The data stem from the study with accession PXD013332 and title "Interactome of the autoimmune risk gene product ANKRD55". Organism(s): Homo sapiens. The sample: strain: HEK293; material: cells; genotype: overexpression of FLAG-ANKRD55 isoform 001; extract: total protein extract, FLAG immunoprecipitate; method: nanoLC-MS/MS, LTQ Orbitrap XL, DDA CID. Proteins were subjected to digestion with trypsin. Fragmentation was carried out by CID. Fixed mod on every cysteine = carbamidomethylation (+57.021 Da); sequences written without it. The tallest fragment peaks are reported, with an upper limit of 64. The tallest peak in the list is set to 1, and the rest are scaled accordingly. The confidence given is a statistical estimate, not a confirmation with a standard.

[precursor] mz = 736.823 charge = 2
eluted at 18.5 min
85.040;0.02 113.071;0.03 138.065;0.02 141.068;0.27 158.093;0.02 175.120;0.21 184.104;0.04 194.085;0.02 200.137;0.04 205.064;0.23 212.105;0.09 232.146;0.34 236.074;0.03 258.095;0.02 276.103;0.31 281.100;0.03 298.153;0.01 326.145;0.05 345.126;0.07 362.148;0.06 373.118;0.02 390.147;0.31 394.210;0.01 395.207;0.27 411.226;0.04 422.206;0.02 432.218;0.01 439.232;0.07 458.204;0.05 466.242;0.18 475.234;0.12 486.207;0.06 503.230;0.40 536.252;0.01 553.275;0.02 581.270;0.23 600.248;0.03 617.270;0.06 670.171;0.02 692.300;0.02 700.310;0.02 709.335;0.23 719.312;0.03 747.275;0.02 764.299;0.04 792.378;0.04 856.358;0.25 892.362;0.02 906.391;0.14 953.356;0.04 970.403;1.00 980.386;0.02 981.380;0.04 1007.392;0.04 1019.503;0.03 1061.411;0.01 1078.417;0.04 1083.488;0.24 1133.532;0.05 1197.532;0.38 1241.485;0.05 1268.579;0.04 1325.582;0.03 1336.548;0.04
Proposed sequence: M[Oxidation]GANINM[Oxidation]QDAYGR
Reliability: near certain, 99%
PTMs: oxidation on M1 and oxidation on M7
Calculated monoisotopic mass: 1471.6184 Da
Matched intensity: 78%
Backbone bonds with an ion: 12 of 12
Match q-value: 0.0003
Protein: Ankyrin repeat domain-containing protein 55 (ANKRD55, Q3KP44)
Residues: 83-95
Protein's organism: Homo sapiens
Precursor neutral mass: 1471.631 Da
Order not fixed by the main ion series: none
Fragment matches:
85.040;0.02[unassigned] 113.071;0.03[unassigned] 138.065;0.02[unassigned] 141.068;0.27[unassigned] 158.093;0.02[y1-NH3] 175.120;0.21[y1] 184.104;0.04[unassigned] 194.085;0.02[unassigned] 200.137;0.04[unassigned] 205.064;0.23[b2] 212.105;0.09[b3-CH4SO] 232.146;0.34[unassigned] 236.074;0.03[unassigned] 258.095;0.02[b3-H2O] 276.103;0.31[b3] 281.100;0.03[unassigned] 298.153;0.01[unassigned] 326.145;0.05[b4-CH4SO] 345.126;0.07[unassigned] 362.148;0.06[a4] 373.118;0.02[b4-NH3] 390.147;0.31[b4] 394.210;0.01[unassigned] 395.207;0.27[y3] 411.226;0.04[unassigned] 422.206;0.02[unassigned] 432.218;0.01[unassigned] 439.232;0.07[b5-CH4SO] 458.204;0.05[unassigned] 466.242;0.18[y4] 475.234;0.12[a5] 486.207;0.06[b5-NH3] 503.230;0.40[b5] 536.252;0.01[unassigned] 553.275;0.02[b6-CH4SO] 581.270;0.23[y5] 600.248;0.03[b6-NH3] 617.270;0.06[b6] 670.171;0.02[unassigned] 692.300;0.02[y6-NH3] 700.310;0.02[b7-CH4SO] 709.335;0.23[y6] 719.312;0.03[unassigned] 747.275;0.02[b7-NH3] 764.299;0.04[b7] 792.378;0.04[unassigned] 856.358;0.25[y7] 892.362;0.02[b8] 906.391;0.14[unassigned] 953.356;0.04[unassigned] 970.403;1.00[y8] 980.386;0.02[unassigned] 981.380;0.04[unassigned] 1007.392;0.04[b9] 1019.503;0.03[unassigned] 1061.411;0.01[b10-NH3] 1078.417;0.04[b10] 1083.488;0.24[y9] 1133.532;0.05[y10-CH4SO] 1197.532;0.38[y10] 1241.485;0.05[b11] 1268.579;0.04[y11] 1325.582;0.03[y12] 1336.548;0.04[unassigned]